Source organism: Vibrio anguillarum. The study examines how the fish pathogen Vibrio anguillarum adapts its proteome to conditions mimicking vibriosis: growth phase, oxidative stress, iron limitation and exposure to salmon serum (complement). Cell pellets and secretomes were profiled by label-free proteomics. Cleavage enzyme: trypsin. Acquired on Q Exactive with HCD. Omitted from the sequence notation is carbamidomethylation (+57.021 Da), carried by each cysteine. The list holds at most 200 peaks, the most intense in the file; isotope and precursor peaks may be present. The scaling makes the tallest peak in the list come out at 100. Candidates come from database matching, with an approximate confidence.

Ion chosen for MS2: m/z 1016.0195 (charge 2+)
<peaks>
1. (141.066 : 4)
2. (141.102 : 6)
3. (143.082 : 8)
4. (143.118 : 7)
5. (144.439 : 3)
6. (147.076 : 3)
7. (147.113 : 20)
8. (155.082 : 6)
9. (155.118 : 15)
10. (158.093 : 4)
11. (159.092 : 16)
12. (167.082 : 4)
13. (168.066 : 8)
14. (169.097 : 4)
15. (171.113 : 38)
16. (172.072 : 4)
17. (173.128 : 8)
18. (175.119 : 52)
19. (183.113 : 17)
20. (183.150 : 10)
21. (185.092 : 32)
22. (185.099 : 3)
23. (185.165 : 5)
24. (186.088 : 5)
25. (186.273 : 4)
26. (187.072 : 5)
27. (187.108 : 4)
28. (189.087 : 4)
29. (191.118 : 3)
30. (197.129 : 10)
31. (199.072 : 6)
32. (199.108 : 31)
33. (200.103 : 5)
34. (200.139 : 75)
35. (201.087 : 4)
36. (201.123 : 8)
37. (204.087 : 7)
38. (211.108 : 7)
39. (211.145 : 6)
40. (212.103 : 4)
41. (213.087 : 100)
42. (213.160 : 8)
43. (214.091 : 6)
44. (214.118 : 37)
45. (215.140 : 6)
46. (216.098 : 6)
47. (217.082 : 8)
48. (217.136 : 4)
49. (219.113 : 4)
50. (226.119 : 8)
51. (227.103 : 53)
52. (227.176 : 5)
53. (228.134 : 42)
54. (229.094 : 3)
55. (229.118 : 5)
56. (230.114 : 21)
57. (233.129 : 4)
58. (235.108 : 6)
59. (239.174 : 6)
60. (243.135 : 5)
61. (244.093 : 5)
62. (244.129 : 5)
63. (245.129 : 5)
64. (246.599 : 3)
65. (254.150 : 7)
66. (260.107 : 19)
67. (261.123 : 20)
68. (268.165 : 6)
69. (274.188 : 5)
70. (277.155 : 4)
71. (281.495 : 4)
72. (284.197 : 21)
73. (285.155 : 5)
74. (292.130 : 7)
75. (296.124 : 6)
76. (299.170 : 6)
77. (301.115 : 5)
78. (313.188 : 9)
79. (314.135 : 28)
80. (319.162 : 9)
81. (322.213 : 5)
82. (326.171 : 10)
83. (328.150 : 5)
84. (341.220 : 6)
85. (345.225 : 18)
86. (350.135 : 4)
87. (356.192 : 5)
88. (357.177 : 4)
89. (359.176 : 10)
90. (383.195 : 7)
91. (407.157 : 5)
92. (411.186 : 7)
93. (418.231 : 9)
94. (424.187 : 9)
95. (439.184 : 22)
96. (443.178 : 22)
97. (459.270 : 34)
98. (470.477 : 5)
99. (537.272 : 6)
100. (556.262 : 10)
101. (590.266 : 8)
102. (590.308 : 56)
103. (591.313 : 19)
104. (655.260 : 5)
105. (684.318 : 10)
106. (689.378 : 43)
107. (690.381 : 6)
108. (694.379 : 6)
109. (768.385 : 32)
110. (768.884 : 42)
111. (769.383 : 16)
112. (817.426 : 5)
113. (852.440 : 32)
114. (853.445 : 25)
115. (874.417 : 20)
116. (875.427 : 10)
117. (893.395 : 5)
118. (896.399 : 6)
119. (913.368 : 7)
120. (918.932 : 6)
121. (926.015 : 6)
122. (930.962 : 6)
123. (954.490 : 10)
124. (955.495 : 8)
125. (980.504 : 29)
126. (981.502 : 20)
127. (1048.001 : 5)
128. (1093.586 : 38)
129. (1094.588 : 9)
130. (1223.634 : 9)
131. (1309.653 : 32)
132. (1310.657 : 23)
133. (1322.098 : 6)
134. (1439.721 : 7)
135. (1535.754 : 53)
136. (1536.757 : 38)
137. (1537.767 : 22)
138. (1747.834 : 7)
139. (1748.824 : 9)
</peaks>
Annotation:
m/z 590.308: y5
m/z 1535.754: y13
m/z 175.119: y1
m/z 689.378: y6
m/z 768.884: y13(2+) iso1
m/z 1536.757: y13 iso1
m/z 171.113: b2
m/z 1093.586: y9
m/z 459.270: y4
m/z 852.440: y7
m/z 768.385: y13(2+)
m/z 1309.653: y11
m/z 980.504: y8
m/z 314.135: PES internal
m/z 853.445: y7 iso1
m/z 1310.657: y11 iso1
m/z 439.184: PDPE internal
m/z 443.178: PESE internal
m/z 1537.767: y13 iso2
m/z 284.197: b3
m/z 874.417: y15(2+)
m/z 981.502: y8 iso1
m/z 591.313: y5 iso1
m/z 345.225: y3
m/z 769.383: y13(2+) iso2
m/z 326.171: LPD internal
m/z 684.318: PESELQ internal
m/z 556.262: PESEL internal
m/z 1094.588: y9 iso1
m/z 1748.824: y15 iso1
m/z 383.195: GLPD internal
m/z 143.118: a2
m/z 1747.834: y15
m/z 296.124: PES-18 internal
m/z 268.165: GLP internal
m/z 690.381: y6 iso1
m/z 930.962: y16(2+)
m/z 285.155: NAV internal
m/z 274.188: y2
m/z 655.260: PDPESE internal
m/z 158.093: y1-17
Match: IGLPDPESELQYVMNAVR
How sure: 0.99
Molecular formula: C89H143N23O29S
Monoisotopic mass: 2030.0143 Da
Error: +5.0 ppm
Bond coverage: 13 of 17
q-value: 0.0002
From protein: Uroporphyrinogen decarboxylase (hemE, A0AAW4B214)
Location: 112-129
Species: Vibrio anguillarum
Observed mass: 2030.024 Da